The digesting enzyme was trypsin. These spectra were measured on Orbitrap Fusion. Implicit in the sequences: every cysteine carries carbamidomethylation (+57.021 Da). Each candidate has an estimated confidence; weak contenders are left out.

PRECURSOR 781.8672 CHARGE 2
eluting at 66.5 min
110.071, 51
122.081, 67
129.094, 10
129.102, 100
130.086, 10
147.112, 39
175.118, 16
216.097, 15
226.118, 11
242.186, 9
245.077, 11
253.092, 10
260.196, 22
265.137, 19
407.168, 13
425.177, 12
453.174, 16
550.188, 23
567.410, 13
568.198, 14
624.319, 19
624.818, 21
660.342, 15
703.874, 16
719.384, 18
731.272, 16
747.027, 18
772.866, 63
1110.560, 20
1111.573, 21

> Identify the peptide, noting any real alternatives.
EDAHDYLSEDKLK (very high, 99%)

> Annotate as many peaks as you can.
110.07: imm. H, 129.10: y1-18, 130.09: y1-17, 147.11: y1, 242.19: y2-18, 245.08: b2, 253.09: int HD, 260.20: y2, 425.18: a4, 453.17: b4, 550.19: b5-18, 568.20: b5, 624.32: y10^2, 624.82: y10^2 13C, 719.38: y6, 731.27: b6, 772.87: precursor-18^2, 1110.56: y9

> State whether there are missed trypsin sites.
Count: 1. Location: after K11.

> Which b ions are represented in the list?
b2, b4, b5 and b6.